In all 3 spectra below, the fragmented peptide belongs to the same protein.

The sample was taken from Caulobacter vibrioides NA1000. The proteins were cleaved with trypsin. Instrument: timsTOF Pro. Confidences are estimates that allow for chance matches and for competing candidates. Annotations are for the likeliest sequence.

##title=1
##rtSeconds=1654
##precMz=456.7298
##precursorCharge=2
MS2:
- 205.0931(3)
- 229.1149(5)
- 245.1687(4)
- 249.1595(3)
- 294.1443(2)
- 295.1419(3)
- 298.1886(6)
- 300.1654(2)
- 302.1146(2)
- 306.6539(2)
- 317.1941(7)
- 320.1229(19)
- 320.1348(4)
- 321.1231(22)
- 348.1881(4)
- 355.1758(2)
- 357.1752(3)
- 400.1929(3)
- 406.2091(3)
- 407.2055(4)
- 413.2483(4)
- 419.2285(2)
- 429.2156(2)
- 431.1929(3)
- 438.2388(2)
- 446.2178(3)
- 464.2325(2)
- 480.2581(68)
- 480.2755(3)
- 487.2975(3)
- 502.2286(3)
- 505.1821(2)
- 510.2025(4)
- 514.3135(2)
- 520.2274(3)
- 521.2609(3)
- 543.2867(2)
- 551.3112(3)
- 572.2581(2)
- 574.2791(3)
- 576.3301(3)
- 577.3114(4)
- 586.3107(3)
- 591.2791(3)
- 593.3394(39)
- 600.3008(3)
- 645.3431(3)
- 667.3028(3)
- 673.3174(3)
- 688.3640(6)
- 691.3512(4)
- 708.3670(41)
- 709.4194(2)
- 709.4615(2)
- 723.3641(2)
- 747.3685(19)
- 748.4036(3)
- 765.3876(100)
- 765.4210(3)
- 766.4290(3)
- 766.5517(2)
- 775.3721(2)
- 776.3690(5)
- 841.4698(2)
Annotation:
  205.0931 b2
  300.1654 y3-NH3
  302.1146 b3-H2O
  317.1941 y3
  320.1229 b3
  348.1881 int LYA
  419.2285 int LYAA
  480.2581 y4
  593.3394 y5
  667.3028 b6
  691.3512 y6-NH3
  708.3670 y6
  747.3685 y7-H2O
  765.3876 y7
Peptide: FGDLYAAR - confident

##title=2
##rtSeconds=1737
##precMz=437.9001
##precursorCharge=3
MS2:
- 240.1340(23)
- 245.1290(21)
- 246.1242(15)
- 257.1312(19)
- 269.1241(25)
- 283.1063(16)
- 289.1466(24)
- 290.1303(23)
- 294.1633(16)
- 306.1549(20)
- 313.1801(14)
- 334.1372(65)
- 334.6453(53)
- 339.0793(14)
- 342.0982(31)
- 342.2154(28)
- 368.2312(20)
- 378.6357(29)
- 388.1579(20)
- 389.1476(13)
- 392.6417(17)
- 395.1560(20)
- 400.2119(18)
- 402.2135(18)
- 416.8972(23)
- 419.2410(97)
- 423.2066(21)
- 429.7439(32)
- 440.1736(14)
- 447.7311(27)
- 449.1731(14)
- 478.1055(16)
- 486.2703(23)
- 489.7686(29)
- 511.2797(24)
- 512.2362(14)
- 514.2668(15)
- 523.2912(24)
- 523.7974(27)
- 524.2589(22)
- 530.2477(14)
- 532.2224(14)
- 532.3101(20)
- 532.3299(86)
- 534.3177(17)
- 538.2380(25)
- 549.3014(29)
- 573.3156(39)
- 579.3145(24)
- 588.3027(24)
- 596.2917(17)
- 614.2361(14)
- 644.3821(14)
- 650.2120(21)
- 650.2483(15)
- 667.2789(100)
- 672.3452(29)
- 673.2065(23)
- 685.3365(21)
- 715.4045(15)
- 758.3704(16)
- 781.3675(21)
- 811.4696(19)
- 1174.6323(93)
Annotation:
  306.1549 y2
  334.1372 b5^2
  402.2135 y3-NH3
  419.2410 y3
  423.2066 b3
  523.2912 y8^2
  523.7974 y8^2 iso1
  532.3299 y4
  650.2483 b5-NH3
  667.2789 b5
  1174.6323 y9
Peptide: HEREDLLLMR - confident

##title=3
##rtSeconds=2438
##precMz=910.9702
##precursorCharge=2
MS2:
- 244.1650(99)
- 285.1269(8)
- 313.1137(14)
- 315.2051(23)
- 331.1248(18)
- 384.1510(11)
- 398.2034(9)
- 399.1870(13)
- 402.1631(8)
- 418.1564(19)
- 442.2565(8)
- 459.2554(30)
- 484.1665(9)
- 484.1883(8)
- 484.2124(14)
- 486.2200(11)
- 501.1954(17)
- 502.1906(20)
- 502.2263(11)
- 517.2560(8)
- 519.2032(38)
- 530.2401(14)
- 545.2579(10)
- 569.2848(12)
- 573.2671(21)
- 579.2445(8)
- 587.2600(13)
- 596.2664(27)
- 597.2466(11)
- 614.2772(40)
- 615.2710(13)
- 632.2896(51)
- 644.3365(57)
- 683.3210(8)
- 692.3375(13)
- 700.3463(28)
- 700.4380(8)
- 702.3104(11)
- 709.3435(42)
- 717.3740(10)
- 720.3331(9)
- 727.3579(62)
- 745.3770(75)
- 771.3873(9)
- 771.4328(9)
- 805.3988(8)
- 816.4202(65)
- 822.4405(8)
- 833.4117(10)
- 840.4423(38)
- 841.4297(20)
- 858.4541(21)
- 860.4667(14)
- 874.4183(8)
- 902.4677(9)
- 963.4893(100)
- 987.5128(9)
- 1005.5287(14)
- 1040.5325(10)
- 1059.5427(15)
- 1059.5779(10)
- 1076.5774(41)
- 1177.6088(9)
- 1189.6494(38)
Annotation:
  244.1650 y2
  313.1137 int TND-H2O
  315.2051 y3
  331.1248 int TND
  418.1564 b4
  459.2554 y5
  501.1954 b5-H2O
  519.2032 b5
  614.2772 b6-H2O
  632.2896 b6
  644.3365 y7
  717.3740 a7
  727.3579 b7-H2O
  745.3770 b7
  816.4202 y9
  840.4423 b8-H2O
  841.4297 b8-NH3
  858.4541 b8
  902.4677 parent-NH3^2
  963.4893 y10
  987.5128 b9-H2O
  1005.5287 b9
  1059.5427 b10-NH3
  1177.6088 b11
  1189.6494 y12
Peptide: STNDTLLLFATGQSGAPK - confident

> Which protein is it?
Arginine biosynthesis bifunctional protein ArgJ (argJ, Q9A3Y4).

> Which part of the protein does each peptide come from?
HEREDLLLMR (24-33), STNDTLLLFATGQSGAPK (226-243), FGDLYAAR (341-348).

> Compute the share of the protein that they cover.
That is 36 of 403 residues, so 9%.